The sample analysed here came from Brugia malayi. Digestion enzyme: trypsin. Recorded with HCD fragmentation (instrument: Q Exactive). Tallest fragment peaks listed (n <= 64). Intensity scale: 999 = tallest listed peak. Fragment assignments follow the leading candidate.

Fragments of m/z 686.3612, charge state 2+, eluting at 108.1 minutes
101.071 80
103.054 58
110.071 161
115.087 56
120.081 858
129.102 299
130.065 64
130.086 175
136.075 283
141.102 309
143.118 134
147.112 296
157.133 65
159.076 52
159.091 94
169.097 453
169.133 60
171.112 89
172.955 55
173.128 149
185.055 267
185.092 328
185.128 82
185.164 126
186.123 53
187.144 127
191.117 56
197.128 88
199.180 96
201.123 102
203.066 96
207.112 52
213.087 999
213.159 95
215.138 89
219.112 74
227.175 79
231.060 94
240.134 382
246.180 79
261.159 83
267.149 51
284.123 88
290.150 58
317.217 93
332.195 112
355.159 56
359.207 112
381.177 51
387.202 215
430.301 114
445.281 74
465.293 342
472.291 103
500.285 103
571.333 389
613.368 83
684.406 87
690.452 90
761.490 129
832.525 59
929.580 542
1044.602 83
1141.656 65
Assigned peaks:
mz,ion
147.11,y(1)
246.18,y(2)
317.22,y(3)
430.30,y(4)
690.45,y(6)
761.49,y(7)
832.53,y(8)
929.58,y(9)
465.29,y(9)(2+)
1044.60,y(10)
1141.66,y(11)
571.33,y(11)(2+)
231.06,b(2)
129.10,y(1)-H2O
130.09,y(1)-NH3
203.07,a(2)
240.13,internal-PAA
284.12,internal-DPA
290.15,internal-AAF
332.20,internal-AFL
355.16,internal-DPAA
381.18,internal-PDPA
387.20,internal-PAAF
445.28,internal-AFLL
500.29,internal-PAAFL
613.37,internal-PAAFLL
120.08,immonium F
First choice: DDPDPAAFLLAVK (99%)
Molecular formula: C63H98N14O20 | Monoisotopic mass: 1370.7082 Da | Bond coverage: 10 of 12 | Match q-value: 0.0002 | Protein: RGS domain-containing protein (Bma-rgs-3, A0A4E9FDG3) | Location: 205-217 | Taxon: Brugia malayi | Observed mass: 1370.708 Da | Residues whose order the peaks leave open: F8-L9